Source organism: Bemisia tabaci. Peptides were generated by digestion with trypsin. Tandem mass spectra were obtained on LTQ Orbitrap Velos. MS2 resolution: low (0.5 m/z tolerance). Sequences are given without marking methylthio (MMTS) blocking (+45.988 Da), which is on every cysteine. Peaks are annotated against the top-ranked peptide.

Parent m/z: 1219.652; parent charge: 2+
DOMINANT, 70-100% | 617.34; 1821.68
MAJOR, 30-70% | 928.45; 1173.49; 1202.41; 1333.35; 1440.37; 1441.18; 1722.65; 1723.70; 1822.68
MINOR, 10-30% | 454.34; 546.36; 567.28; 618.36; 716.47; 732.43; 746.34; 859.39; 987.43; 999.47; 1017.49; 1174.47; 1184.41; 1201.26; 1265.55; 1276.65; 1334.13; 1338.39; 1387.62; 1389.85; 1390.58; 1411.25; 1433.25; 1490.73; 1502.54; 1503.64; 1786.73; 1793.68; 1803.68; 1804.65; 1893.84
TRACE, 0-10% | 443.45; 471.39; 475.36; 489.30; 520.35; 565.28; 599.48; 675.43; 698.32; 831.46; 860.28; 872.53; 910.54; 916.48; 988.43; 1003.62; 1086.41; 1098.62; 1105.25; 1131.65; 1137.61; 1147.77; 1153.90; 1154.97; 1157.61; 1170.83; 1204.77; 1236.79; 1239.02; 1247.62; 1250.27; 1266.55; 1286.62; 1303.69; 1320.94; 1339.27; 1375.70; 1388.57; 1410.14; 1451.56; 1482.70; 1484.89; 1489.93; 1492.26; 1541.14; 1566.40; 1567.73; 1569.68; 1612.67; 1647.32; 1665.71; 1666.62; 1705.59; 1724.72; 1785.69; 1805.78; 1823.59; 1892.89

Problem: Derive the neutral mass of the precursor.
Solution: With 1.00728 as the proton mass, (m/z − 1.00728) × 2 = 2437.289 Da.

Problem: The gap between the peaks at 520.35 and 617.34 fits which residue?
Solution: That is a gap of 96.99, so it matches proline (P) (residue mass 97.05).

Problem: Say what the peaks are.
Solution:
520.35 y(4)
546.36 b(5)
617.34 y(5)
618.36 y(5) 13C
716.47 y(6) or b(7)
872.53 y(8)
987.43 y(9)
988.43 y(9) 13C
1003.62 y(19)^2
1086.41 y(10)
1173.49 y(11)
1174.47 y(11) 13C
1247.62 b(12)-H2O
1265.55 b(12)
1266.55 b(12) 13C
1286.62 y(12)
1387.62 y(13)
1388.57 y(13) 13C
1451.56 b(14)
1502.54 y(14)
1503.64 y(14) 13C
1665.71 y(15)
1722.65 y(16) or b(17)
1803.68 b(18)-H2O
1804.65 b(18)-H2O 13C
1821.68 b(18)
1822.68 b(18) 13C
1892.89 y(18)

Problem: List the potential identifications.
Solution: FDGILGLGYDTISVDGVVPPIYK
Chance of being right: 99%

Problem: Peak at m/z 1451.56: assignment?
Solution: m/z 1451.56 corresponds to b(14), i.e. the first 14 residues (FDGILGLGYDTISV), charge 1+.

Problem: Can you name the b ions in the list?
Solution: b5, b12, b14 and b18.